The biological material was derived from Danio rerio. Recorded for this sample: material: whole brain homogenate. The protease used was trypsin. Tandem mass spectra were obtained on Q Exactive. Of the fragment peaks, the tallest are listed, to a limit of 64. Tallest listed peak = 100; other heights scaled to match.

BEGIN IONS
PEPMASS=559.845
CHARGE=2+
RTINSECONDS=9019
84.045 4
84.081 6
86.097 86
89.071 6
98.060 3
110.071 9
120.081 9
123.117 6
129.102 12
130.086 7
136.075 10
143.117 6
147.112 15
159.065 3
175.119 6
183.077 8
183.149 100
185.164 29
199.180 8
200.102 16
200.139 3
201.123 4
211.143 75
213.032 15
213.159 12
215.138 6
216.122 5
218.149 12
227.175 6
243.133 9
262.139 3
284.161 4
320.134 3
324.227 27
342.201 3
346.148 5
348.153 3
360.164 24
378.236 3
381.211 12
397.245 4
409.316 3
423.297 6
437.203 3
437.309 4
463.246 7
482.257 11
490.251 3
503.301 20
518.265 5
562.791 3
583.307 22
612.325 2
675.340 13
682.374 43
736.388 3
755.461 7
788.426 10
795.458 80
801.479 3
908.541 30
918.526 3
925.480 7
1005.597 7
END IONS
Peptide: LPIIVTTYAK
Match confidence: near certain, 99%
Calculated mass: 1117.6747 Da; Bond coverage: 9 of 9; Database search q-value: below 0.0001; Stretches of unproven order: none
Peaks accounted for:
a2	183.149
imm. L/I	86.097
y7	795.458
b2	211.143
y6	682.374
y8	908.541
int. IV-CO	185.164
b3	324.227
y5	583.307
y9^2	503.301
y1	147.112
int. IV	213.159
y3	381.211
y1-H2O	129.102
y2	218.149
y4	482.257
imm. Y	136.075
int. II-CO	199.180
y1-NH3	130.086
y9	1005.597
int. II	227.175
imm. K-NH3	84.081
int. PIIV	423.297
y2-NH3	201.123
b4	437.309
y2-H2O	200.139
int. TTYA	437.203
a4	409.316